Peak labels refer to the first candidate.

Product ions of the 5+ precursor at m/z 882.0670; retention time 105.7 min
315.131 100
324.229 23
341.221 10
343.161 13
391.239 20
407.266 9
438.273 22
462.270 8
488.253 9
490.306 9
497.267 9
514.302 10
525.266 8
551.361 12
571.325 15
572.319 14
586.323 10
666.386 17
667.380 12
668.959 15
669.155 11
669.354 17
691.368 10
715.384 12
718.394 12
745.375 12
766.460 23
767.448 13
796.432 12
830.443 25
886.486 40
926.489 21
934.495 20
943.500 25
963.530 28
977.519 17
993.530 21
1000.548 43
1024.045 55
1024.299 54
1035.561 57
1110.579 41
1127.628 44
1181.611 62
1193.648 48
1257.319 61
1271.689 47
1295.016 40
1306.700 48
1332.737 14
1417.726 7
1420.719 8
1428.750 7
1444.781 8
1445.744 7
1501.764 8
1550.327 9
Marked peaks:
| m/z | ion |
|---|---|
| 315.131 | b3 |
| 1035.561 | y17²⁺ |
| 1306.700 | y23²⁺ |
| 1127.628 | y19²⁺ |
| 886.486 | y14²⁺ |
| 324.229 | int PLI |
| 766.460 | y6 |
| 438.273 | int PLIN |
| 391.239 | y3 |
| 934.495 | y15-NH3²⁺ |
| 666.386 | int PLINLD |
| 343.161 | int NLD |
| 341.221 | int LIN |
| 1550.327 | y27²⁺ |
| 488.253 | int PDFK |
| 490.306 | y4 |
| 525.266 | b5 |
| 1420.719 | b38³⁺ |
| 1417.726 | y11 |
Candidates:
  NAEPLINLDVNNPDFKAGVMALANLLQIQRHDDYLVMLK (confidence 90%)
PTMs: none
Error: +1.4 ppm
Explained intensity: 37%
Bond coverage: 12 of 38
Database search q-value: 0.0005
Source protein: RNA transcription, translation and transport factor protein (RTRAF, Q9CQE8)
Location: 116-154
Species: Mus musculus
Precursor neutral mass: 4405.299 Da
Order not shown by the fragments: N1-E3, P4-L5, I6-N12, P13-K16, A17-M20, A21-L22, A23-L25, L26-I28, Q29-D33, Y34-L35, M37-L38

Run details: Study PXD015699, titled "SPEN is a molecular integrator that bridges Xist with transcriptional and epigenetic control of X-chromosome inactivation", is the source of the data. The sample comes from Mus musculus. Experimental condition: material: nuclear extract; extract: GFP-trap immunoprecipitate. The digest was prepared with trypsin. Precursors were fragmented using HCD; instrument: Q Exactive HF-X.